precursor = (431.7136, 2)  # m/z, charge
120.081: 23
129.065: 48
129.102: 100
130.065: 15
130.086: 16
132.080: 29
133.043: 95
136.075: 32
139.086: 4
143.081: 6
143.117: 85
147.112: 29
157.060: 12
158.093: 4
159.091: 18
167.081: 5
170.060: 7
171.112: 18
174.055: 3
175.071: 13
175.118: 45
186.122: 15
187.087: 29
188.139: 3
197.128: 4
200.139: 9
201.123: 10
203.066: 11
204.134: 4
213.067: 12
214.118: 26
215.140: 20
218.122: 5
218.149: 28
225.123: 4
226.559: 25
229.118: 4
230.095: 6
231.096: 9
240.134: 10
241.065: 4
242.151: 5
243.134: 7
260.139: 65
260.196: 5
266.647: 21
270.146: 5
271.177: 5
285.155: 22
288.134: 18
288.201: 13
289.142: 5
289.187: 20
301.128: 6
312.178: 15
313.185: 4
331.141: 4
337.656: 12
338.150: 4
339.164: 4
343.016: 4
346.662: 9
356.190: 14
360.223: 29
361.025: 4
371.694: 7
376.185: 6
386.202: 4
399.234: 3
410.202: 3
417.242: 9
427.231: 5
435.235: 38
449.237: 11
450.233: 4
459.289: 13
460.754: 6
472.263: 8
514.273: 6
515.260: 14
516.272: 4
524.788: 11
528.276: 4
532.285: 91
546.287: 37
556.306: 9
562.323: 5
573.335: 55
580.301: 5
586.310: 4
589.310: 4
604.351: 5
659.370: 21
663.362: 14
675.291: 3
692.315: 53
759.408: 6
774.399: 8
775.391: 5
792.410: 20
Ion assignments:
133.043,imm C(cam)
136.075,imm Y
143.117,a2
158.093,y1-NH3
171.112,b2
175.118,y1
266.647,y4 2+
331.141,b3
338.150,y5-NH3 2+
346.662,y5 2+
435.235,y3
514.273,y4-H2O
515.260,y4-NH3
532.285,y4
675.291,y5-NH3
692.315,y5
Possible identities: {"GIC[Carbamidomethyl]PPYR": "likely"}
Another precursor seems to contribute: TWNVAAAK (2+, m/z 430.73): y1 147.112, y2 218.149, b2 288.134, y3 289.187, y4 360.223, y5 459.289, y6 573.335, y7 759.408

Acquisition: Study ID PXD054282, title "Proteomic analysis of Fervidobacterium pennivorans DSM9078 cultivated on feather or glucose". Source organism: Fervidobacterium pennivorans DSM 9078. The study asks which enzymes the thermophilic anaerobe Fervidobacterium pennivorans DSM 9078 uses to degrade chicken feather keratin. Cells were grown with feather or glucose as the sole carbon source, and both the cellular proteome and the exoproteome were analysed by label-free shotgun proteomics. Sample conditions: strain: DSM 9078; genome: CP003260. The proteins had been digested by trypsin. Instrument used: Orbitrap Exploris 480.